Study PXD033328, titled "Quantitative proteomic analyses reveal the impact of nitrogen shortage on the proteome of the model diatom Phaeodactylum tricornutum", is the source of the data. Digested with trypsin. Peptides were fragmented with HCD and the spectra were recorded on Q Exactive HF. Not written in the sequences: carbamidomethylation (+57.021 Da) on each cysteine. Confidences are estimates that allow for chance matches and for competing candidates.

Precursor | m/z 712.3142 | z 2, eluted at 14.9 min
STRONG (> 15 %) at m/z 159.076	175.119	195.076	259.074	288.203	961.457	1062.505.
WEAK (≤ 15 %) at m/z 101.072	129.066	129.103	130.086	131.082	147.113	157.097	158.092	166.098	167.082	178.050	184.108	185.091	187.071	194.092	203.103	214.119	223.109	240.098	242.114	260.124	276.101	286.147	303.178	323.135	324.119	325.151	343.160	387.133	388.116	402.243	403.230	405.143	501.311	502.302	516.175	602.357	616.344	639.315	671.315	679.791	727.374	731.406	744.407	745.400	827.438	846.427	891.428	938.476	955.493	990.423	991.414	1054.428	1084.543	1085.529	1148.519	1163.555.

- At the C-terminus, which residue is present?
  Residue: arginine (R).

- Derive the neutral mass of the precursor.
  The calculation (m/z − 1.00728) × 2 returns 1422.614 Da.

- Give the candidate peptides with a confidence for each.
  QM[Oxidation]EQM[Oxidation]QNVDIR, probability 0.90

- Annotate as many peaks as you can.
  101.072 a1 | 158.092 y1-17 | 175.119 y1 | 214.119 int. NV | 259.074 b2-17 | 276.101 b2 | 288.203 y2 | 387.133 b3-18 | 388.116 b3-17 | 403.230 y3 | 405.143 b3 | 502.302 y4 | 516.175 b4-17 | 616.344 y5 | 727.374 y6-17 | 744.407 y6 | 827.438 y7-64 | 891.428 y7 | 955.493 y8-64 | 1084.543 y9-64 | 1148.519 y9

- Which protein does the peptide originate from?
  Tic22-like protein (PTTT1_LOCUS9212, A0A8J9T7E1), residues 140 to 150.

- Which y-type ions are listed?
  y1, y2, y3, y4, y5, y6, y7 and y9.

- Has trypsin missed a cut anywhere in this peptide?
  Missed sites: 0.